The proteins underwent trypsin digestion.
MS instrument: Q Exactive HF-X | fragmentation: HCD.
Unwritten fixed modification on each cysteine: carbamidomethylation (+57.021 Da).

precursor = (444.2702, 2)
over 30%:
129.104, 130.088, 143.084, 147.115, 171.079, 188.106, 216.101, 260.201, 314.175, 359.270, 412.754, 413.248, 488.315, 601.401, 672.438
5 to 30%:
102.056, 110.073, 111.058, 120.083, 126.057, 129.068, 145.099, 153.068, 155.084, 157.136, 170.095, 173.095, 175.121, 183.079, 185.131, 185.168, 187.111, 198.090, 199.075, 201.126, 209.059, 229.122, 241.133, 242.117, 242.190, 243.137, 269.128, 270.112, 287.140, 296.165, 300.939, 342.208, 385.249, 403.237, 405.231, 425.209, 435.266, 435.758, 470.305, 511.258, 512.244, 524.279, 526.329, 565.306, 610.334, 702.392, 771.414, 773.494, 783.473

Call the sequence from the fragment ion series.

From precursor m/z 444.2702 and charge 2+, the neutral mass comes to 886.526 Da.

Beginning at water plus a proton (19.018), read the y ions from the C-terminus:
y1 147.115: +128.097 = K
y2 260.201: +113.086 = L/I
y3 359.270: +99.069 = V
y4 488.315: +129.045 = E
y5 601.401: +113.086 = L/I
y6 672.438: +71.037 = A
y7 773.494: +101.056 = T
From the last y ion to the intact peptide (MH+): 114.04 = N

Series: b; read from: N-terminus; start: a proton (1.007):
b2 216.101: +215.094 = a gap consistent with N + T, or Q + S
b3 287.140: +71.039 = A

The assignment is NTAIEVLK, and calculation gives its mass as 886.512 Da. The steps do not tell L from I, so the letters chosen there are not shown by the ladders.

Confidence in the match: 99%
Matched peaks: 102.056 E immonium, 129.104 y1-H2O+, 130.088 y1-NH3+, 145.099 internal-TA-CO, 147.115 y1+, 155.084 internal-TA-H2O, 157.136 internal-AI-CO, 173.095 internal-TA, 185.131 internal-AI, 188.106 a2+, 198.090 b2-H2O+, 199.075 b2-NH3+, 201.126 internal-EV-CO, 216.101 b2+, 229.122 internal-EV, 242.190 y2-H2O+, 243.137 internal-IE, 260.201 y2+, 269.128 b3-H2O+, 270.112 b3-NH3+, 287.140 b3+, 296.165 internal-AIE-H2O, 314.175 internal-AIE, 342.208 internal-IEV, 359.270 y3+, 413.248 internal-AIEV, 435.266 prec-H2O++, 435.758 prec-NH3++, 470.305 y4-H2O+, 488.315 y4+, 511.258 b5-H2O+, 512.244 b5-NH3+, 601.401 y5+, 610.334 b6-H2O+, 672.438 y6+, 773.494 y7+